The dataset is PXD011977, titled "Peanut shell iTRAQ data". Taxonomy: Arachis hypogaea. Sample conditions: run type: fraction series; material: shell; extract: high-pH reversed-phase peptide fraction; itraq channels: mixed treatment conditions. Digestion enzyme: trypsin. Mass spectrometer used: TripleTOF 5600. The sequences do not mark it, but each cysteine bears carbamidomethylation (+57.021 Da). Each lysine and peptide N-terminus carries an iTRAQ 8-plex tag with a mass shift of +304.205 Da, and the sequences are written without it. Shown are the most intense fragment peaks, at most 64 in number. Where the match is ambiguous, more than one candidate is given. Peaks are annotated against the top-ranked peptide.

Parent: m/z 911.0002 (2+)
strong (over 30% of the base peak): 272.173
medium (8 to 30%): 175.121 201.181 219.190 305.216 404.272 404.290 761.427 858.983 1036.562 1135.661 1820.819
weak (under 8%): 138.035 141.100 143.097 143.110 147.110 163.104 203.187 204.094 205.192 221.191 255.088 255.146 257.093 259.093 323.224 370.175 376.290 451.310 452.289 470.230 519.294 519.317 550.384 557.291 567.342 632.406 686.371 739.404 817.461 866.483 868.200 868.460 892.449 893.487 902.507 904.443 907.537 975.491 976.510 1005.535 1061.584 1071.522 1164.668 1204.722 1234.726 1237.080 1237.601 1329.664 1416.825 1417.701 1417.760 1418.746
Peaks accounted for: y1 175.121, y2 272.173, y6 686.371, y13 1417.760, b1 404.290, b2 567.342, b5 866.483, b7 1036.562, b8 1135.661, b9 1234.726, y2-NH3 255.146, y3-NH3 370.175, b11-H2O 1416.825, a1 376.290, parent-NH3^2 902.507, cleaved tag 305.216
Sequences that fit:
- VYGNQAVVVSIDPR [0.99]
Formula: C74[13C]7H133N22[15N]O24; Calculated mass: 1820.0099 Da; Precursor mass error: -13.2 ppm; Share of listed intensity explained: 44%; Cleavages seen: 8 of 13; Observed mass: 1819.986 Da; Order taken from the database: G3-Q5, A6-V7, S10-D12